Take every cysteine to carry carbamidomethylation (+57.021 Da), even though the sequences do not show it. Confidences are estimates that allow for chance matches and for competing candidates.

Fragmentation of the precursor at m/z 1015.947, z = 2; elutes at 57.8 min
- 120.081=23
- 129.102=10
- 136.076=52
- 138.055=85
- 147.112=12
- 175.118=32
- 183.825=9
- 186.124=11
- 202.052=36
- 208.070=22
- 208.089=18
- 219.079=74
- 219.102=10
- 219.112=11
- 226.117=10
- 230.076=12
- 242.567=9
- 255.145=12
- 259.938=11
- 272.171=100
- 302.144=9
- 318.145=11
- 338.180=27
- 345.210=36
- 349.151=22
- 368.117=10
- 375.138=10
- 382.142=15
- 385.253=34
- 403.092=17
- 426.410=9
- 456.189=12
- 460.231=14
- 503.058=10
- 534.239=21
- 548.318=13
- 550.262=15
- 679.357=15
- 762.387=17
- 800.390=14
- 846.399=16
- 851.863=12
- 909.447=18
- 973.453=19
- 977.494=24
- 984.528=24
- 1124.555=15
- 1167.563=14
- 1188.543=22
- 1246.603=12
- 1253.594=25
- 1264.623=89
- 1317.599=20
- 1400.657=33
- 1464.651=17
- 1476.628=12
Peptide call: AM(ox)YGQFENTFM(ox)MYLPR
Conf.: 0.98
Alternative assignments: none close
PTMs: oxidation on M2 and oxidation on M11; Elemental formula: C91H131N21O26S3; Calculated monoisotopic mass: 2029.8736 Da; Bond coverage: 11 of 15; Neutral mass: 2029.879 Da; Residues whose order the peaks leave open: A1-M2, G4-Q5, N8-T9, F10-M11
Peaks accounted for:
175.118	y1
272.171	y2
385.253	y3
548.318	y4
679.357	y5
973.453	y7
1188.543	y9
1317.599	y10
1464.651	y11
219.079	b2
382.142	b3
255.145	y2-NH3
1124.555	y9-CH4SO
1253.594	y10-CH4SO
1400.657	y11-CH4SO
318.145	b3-CH4SO
349.151	internal YGQ
120.081	imm F
136.076	imm Y

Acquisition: The digesting enzyme was trypsin. Instrument: Q Exactive (fragmentation by HCD).